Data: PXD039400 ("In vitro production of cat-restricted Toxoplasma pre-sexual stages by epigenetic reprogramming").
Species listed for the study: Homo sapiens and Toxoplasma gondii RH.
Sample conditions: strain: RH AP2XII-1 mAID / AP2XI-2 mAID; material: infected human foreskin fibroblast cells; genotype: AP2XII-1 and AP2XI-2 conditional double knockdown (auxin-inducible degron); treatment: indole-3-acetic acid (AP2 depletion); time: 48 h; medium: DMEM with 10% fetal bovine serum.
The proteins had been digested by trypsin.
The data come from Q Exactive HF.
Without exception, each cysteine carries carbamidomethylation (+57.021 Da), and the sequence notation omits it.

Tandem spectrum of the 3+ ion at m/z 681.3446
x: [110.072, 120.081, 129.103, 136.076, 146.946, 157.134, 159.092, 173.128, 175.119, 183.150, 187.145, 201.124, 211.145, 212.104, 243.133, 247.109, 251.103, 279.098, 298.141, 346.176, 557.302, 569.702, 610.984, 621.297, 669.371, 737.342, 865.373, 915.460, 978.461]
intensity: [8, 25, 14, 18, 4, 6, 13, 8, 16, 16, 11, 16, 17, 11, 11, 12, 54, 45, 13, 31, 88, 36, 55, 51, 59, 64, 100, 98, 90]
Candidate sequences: {"DYIYTVVPLLEDALM[Oxidation]DR": 0.90}
Modifications: oxidation on M15 | Explained intensity: 48% | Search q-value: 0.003 | Taxon: Toxoplasma gondii
Identified fragments: {"175.119": "y1 +R", "865.373": "y7", "978.461": "y8 +L", "279.098": "b2 +DY", "557.302": "y5-CH4SO", "251.103": "a2", "173.128": "int TV-CO", "183.150": "int PL-CO", "201.124": "int TV", "211.145": "int PL", "243.133": "int LE", "136.076": "immonium Y"}